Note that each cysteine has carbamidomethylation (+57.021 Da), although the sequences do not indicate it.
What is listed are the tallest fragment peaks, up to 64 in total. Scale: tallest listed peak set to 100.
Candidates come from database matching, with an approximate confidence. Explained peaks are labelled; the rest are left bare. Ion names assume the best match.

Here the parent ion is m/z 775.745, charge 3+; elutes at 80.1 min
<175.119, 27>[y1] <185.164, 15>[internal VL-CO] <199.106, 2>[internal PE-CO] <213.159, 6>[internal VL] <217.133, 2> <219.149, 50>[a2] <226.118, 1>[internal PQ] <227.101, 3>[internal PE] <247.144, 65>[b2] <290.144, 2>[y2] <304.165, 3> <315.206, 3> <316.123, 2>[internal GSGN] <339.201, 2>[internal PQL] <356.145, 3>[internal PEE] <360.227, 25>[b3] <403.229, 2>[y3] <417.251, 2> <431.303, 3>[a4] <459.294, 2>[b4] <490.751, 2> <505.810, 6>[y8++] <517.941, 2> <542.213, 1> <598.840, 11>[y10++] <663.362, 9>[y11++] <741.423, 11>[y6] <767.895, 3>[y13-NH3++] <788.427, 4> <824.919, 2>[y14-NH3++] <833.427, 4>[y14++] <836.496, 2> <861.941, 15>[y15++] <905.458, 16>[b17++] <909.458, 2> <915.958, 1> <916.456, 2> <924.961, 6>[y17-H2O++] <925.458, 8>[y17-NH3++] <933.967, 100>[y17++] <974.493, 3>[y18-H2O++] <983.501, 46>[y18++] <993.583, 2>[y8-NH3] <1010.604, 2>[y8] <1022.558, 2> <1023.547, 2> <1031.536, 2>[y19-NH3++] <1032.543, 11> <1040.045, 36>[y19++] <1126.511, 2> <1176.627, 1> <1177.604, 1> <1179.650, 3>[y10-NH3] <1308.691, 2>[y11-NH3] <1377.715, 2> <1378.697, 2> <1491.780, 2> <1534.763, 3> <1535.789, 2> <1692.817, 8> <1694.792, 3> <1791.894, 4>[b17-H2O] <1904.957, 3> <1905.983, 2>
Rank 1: FVLVGSGNPEEGELRPQLLDR
Estimated confidence: 0.99
Monoisotopic mass: 2324.2125 Da; Bonds covered: 13 of 20; Protein match: Mg-protoporphyrin IX chelatase (chlI, G9FIB3); Protein's organism: Phaeocystis antarctica; Order not fixed by the main ion series: F1-V2, G5-S6, N8-E10, G12-E13, L14-R15, P16-Q17

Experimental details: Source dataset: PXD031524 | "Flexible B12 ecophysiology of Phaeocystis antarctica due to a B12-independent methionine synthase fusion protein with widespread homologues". The sample material stems from Phaeocystis antarctica. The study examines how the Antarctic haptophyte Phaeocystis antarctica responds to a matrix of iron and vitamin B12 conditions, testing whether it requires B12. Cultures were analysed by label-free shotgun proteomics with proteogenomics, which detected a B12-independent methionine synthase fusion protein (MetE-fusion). Digest: trypsin. Instrument for these spectra: Q Exactive.